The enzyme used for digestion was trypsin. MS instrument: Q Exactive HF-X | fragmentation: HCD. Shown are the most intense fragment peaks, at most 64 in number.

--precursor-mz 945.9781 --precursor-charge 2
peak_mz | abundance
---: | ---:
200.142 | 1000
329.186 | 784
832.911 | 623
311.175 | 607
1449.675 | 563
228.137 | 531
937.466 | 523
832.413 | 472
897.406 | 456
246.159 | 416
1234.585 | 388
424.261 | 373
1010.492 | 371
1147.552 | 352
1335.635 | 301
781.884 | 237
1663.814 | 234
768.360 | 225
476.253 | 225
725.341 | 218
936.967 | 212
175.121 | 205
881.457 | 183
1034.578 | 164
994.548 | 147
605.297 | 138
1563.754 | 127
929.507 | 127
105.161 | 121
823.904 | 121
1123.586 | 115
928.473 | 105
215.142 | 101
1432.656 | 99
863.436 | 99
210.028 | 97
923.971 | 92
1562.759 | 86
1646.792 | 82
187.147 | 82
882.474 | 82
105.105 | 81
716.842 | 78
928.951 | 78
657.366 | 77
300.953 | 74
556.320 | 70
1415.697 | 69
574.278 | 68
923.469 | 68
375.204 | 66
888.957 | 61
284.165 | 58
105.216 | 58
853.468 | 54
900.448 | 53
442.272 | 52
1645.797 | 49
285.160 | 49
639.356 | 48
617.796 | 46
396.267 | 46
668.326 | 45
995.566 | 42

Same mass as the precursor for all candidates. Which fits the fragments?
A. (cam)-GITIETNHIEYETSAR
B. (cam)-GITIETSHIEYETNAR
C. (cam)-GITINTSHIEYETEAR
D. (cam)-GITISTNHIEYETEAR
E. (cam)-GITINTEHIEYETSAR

Option C. The matched b and y ions number 14 for A, 13 for B, 31 for C, 25 for D and 20 for E.

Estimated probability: 85%
Ion assignments:
  200.14 a2
  329.19 b3
  832.91 y14++ isotope
  311.18 b3-H2O
  1449.68 y12
  228.14 b2
  937.47 p-NH3++
  832.41 y14++
  897.41 y7
  246.16 y2
  1234.59 y10
  424.26 b4-H2O
  1010.49 y8
  1147.55 y9
  1335.64 y11
  781.88 y13++
  1663.81 y14
  768.36 y6
  476.25 y4
  725.34 y12++
  936.97 p-H2O++
  175.12 y1
  881.46 b8
  994.55 b9
  605.30 y5
  1563.75 y13 isotope
  823.90 y14-NH3++
  1123.59 b10
  215.14 internal IT
  1432.66 y12-NH3
  1562.76 y13
  1646.79 y14-NH3
  187.15 internal IT-CO
  657.37 b6
  556.32 b5
  1415.70 b12
  574.28 y9++
  375.20 y3
  888.96 y15++
  853.47 a8
  442.27 b4
  1645.80 b14
  639.36 b6-H2O
  617.80 y10++
  668.33 y11++